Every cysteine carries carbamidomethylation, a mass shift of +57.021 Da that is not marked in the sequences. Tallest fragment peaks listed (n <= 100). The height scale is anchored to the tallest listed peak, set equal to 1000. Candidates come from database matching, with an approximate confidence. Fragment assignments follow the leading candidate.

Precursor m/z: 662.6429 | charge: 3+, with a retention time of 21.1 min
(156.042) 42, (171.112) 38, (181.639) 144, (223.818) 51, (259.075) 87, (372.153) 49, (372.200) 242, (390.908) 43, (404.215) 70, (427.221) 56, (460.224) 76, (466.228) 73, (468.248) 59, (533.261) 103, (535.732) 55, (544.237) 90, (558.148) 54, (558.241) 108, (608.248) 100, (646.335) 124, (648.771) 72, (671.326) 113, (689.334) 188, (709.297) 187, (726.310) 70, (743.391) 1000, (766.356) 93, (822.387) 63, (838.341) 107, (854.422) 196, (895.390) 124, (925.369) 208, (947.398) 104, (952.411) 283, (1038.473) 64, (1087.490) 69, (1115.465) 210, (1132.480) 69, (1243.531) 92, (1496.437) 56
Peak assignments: 171.112 is b2, 372.200 is y6^2, 404.215 is y3, 427.221 is y7-18^2, 468.248 is int QPLE, 533.261 is y4, 558.241 is b10^2, 646.335 is y5, 743.391 is y6, 766.356 is b7, 854.422 is y7-17, 895.390 is b8, 952.411 is b9, 1115.465 is b10, 1243.531 is b11
Top candidate: GISDHQQEGYQPLEQEK
Certainty: 99%
Modifications: none
Chemical formula: C84H128N24O32
Calculated monoisotopic mass: 1984.9126 Da
Precursor mass error: -2.9 ppm
Explained intensity: 56%
Species: Saccharomyces cerevisiae
Peptide ends: one end was not made by the enzyme
Stretches of unproven order: G1-I2, S3-Q7, Q15-K17

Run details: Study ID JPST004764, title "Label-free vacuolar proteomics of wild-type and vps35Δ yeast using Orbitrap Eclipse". Sample species: Saccharomyces cerevisiae. The sample: strain: BY4741; material: isolated vacuoles; genotype: vps35 deletion; time: stationary phase. For digestion, trypsin was used. Instrument: Orbitrap Eclipse (fragmentation by HCD).